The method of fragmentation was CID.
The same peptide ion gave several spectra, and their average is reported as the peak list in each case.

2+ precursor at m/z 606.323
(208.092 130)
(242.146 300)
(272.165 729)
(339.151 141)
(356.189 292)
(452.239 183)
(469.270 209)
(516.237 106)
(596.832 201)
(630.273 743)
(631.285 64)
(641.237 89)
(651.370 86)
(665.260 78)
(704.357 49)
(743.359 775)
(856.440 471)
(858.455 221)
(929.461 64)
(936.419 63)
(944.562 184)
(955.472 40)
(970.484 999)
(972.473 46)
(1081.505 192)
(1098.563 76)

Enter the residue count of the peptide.
Its length is 10 residues.

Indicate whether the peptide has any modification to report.
No.

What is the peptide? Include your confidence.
{"LQNLINEDPR": "99%"}

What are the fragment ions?
970.484 y8
743.359 y6
630.273 y5
272.165 y2
856.440 y7
242.146 b2
356.189 b3
469.270 b4
1081.505 y9-NH3
452.239 b4-NH3
516.237 y4
631.285 y5+i

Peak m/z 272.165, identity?
That's y2 at m/z 272.165, in other words the last 2 residues (PR), charge 1+.

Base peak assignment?
m/z 970.484, ion y8, the last 8 residues (NLINEDPR), charge 1+.

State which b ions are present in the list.
b2, b3 and b4.